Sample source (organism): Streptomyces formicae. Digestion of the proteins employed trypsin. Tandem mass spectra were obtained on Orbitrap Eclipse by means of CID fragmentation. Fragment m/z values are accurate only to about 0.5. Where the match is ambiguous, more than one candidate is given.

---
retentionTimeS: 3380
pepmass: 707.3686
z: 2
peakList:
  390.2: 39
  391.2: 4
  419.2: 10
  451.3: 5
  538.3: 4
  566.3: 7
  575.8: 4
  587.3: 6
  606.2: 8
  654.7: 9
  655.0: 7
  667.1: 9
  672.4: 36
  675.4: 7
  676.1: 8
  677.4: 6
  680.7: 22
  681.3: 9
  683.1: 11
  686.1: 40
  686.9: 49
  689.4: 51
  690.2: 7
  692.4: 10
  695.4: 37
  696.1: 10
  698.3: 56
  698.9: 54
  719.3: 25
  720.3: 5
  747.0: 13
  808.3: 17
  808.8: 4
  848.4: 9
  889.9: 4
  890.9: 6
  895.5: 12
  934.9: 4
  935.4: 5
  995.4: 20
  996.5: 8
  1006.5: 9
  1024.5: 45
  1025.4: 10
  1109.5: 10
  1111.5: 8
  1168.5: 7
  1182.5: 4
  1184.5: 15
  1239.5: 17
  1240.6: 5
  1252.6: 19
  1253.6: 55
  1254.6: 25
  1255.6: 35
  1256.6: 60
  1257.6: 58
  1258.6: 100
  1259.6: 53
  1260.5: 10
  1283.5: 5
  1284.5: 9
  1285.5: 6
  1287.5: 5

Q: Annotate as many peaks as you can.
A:
390.2,y4
606.2,y6
719.3,y7
848.4,y8
995.4,y9
419.2,b1
566.3,b2
695.4,b3
808.3,b4
895.5,b5
1024.5,b6
1111.5,b7
1168.5,b8
1239.5,b9
677.4,b3-18
1006.5,b6-18
538.3,a2
698.3,parent-18^2+
720.3,y7 isotope
1025.4,b6 isotope
1240.6,b9 isotope

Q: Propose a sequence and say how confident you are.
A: {"[TMTpro]-NFELSESGAR": 0.99}

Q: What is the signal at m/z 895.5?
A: For m/z 895.5, the assignment is b5: the first 5 residues (NFELS), charge 1+.

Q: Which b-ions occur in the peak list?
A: b1, b2, b3, b4, b5, b6, b7, b8 and b9.